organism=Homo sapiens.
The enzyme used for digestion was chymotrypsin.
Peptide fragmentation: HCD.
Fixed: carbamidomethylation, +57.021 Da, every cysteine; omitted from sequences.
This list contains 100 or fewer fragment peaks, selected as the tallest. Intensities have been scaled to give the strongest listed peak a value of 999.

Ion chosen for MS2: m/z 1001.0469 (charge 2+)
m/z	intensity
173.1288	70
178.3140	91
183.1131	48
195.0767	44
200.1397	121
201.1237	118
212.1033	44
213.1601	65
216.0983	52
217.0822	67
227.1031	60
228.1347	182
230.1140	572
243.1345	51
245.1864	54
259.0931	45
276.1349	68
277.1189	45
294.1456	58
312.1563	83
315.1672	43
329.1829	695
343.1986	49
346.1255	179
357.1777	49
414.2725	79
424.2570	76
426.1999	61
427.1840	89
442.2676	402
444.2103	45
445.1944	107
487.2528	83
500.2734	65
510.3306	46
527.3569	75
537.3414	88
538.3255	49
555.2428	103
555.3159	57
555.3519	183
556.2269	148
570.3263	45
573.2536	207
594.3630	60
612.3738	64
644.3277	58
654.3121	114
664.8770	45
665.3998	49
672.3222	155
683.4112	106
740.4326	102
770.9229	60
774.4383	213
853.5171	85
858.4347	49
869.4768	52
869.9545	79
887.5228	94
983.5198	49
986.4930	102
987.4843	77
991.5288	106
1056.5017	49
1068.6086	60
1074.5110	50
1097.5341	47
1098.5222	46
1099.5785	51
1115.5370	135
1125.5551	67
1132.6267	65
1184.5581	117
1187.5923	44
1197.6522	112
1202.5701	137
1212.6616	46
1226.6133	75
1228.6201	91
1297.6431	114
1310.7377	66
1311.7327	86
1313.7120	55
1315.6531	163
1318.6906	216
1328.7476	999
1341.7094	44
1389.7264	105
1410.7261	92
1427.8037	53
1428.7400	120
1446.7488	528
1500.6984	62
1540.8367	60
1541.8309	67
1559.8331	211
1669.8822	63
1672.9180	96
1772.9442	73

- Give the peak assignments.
  173.1288 int SI-CO | 183.1131 int SI-H2O | 200.1397 int QV-CO | 201.1237 int SI | 212.1033 b2-H2O | 213.1601 int VL | 216.0983 int NT | 217.0822 int ES | 228.1347 int QV | 230.1140 b2 | 243.1345 int LE | 245.1864 y2 | 312.1563 b3-NH3 | 329.1829 b3 | 357.1777 int NLE | 414.2725 a4 | 424.2570 b4-H2O | 442.2676 b4 | 444.2103 int NLES | 527.3569 a5 | 537.3414 b5-H2O | 538.3255 b5-NH3 | 555.3519 b5 | 594.3630 b6-H2O | 612.3738 b6 | 665.3998 b7-H2O | 683.4112 b7 | 740.4326 b8 | 770.9229 b15 2+ | 869.4768 b9 | 869.9545 b17-H2O 2+ | 983.5198 b10 | 1132.6267 y10 | 1212.6616 b12 | 1313.7120 b13 | 1318.6906 y12 | 1389.7264 y13 | 1410.7261 b14-NH3 | 1428.7400 y14-H2O | 1446.7488 y14 | 1540.8367 b15 | 1541.8309 y15-H2O | 1559.8331 y15 | 1669.8822 b16 | 1672.9180 y16

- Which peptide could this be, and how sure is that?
  TQVLLGAGENTKTNLESIL, 0.99

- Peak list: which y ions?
  y2, y10, y12, y13, y14, y15 and y16.